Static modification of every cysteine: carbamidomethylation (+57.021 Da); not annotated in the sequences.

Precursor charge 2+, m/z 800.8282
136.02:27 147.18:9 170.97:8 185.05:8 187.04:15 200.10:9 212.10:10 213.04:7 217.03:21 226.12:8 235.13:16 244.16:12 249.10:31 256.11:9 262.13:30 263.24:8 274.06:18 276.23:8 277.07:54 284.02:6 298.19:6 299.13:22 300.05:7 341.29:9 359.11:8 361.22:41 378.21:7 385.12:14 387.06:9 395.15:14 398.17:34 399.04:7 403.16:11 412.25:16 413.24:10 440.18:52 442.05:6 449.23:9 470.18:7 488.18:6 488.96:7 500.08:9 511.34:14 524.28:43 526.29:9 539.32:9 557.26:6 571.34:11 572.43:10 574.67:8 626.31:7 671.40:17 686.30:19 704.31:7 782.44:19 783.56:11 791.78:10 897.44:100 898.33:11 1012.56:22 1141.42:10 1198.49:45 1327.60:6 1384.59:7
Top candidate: TDGEGEDPECLGEGK[+8.0142]
ID confidence: 0.99
Modified residues: a heavy SILAC label on K15; Elemental formula: C56[13C]6H97N15[15N]2O30S; Monoisotopic mass: 1599.6450 Da; Error: -2.0 ppm; Bond coverage: 11 of 14; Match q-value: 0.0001; From protein: Immunity-related GTPase family Q protein (IRGQ, Q8WZA9); Position in protein: 331-345; Taxon: Homo sapiens
Annotation:
y8: 897.44
y8-H2O 2+: 440.18
y11: 1198.49
y4: 398.17
y9: 1012.56
b2: 217.03
y7-H2O: 782.44
b7-H2O: 686.30
b3: 274.06
y6: 671.40
b4-H2O: 385.12
y5: 511.34
y10 2+ or b6-H2O: 571.34
b4: 403.16
y8 iso1: 898.33
y7-H2O iso1: 783.56
y2: 212.10
prec-H2O 2+: 791.78
y10: 1141.42
y3: 341.29
b3-H2O: 256.11
y8 2+: 449.23
b7: 704.31
y13: 1384.59
y4 iso1: 399.04
b5-H2O: 442.05
y12: 1327.60

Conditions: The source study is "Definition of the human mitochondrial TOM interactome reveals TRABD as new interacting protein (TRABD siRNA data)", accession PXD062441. The analysed material came from Homo sapiens. Enzymatic digestion was performed using trypsin. MS2 spectra: HCD, acquired on Orbitrap Ascend. Expect fragment mass errors of up to 0.5 m/z.